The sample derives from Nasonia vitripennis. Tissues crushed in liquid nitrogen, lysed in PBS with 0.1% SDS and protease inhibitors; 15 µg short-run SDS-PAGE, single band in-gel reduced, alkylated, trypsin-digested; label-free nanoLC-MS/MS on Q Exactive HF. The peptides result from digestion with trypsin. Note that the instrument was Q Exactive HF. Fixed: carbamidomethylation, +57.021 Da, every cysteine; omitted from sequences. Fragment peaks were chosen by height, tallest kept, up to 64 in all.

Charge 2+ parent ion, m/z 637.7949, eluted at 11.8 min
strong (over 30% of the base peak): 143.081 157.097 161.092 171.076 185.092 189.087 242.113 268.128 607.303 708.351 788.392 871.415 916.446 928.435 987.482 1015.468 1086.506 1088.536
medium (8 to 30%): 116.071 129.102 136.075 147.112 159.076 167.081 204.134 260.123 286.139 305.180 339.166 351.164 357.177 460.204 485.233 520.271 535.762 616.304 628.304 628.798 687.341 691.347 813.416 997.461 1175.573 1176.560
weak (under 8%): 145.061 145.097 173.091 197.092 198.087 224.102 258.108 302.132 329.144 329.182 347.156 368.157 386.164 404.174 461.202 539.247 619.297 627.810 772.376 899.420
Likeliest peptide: STASGYTSSQTGK - 0.99
Modifications: none; Elemental formula: C51H83N15O23; Error: -2.6 ppm; Protein: Protein lingerer (100118888, A0A7M7TD13); Protein positions: 1007-1019; Taxon: Nasonia vitripennis; Order not fixed by the main ion series: S1-T2, S9-Q10
Annotation: 129.102 [y1-H2O], 136.075 [Y immonium], 145.061 [internal SG], 145.097 [internal TA-CO], 147.112 [y1], 159.076 [internal AS], 161.092 [a2], 171.076 [b2-H2O], 173.091 [internal TA], 189.087 [b2], 204.134 [y2], 242.113 [b3-H2O], 260.123 [b3], 305.180 [y3], 329.144 [b4-H2O], 347.156 [b4], 386.164 [b5-H2O], 404.174 [b5], 520.271 [y5], 607.303 [y6], 708.351 [y7], 871.415 [y8], 928.435 [y9], 997.461 [y10-H2O], 1015.468 [y10], 1086.506 [y11]